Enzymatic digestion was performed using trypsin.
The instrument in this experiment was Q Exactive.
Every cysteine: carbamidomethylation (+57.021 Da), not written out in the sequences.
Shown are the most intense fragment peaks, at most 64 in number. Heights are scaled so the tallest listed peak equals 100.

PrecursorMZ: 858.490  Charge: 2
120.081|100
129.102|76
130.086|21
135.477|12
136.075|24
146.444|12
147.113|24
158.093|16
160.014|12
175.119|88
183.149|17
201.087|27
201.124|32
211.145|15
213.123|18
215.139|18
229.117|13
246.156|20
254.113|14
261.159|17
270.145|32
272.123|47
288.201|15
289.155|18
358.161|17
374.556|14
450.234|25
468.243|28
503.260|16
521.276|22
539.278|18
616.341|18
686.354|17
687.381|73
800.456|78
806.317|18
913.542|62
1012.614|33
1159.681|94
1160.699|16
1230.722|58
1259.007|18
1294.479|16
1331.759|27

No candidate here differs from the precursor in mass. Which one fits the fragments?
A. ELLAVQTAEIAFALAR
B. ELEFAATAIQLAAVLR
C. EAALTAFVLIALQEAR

Option C, EAALTAFVLIALQEAR. Ion types: b and y; matched: 2 for A, 2 for B and 13 for C.

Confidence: very high
Annotated peaks:
175.119 → y1 +R
246.156 → y2 +A
503.260 → y4 +QE
616.341 → y5 +L
687.381 → y6 +A
800.456 → y7 +I
913.542 → y8 +L
1012.614 → y9 +V
1159.681 → y10 +F
1230.722 → y11 +A
1331.759 → y12 +T
201.087 → b2 +EA
272.123 → b3 +A
158.093 → y1-NH3
254.113 → b3-H2O
468.243 → b5-H2O
539.278 → b6-H2O
686.354 → b7-H2O
215.139 → internal-LT
120.081 → imm F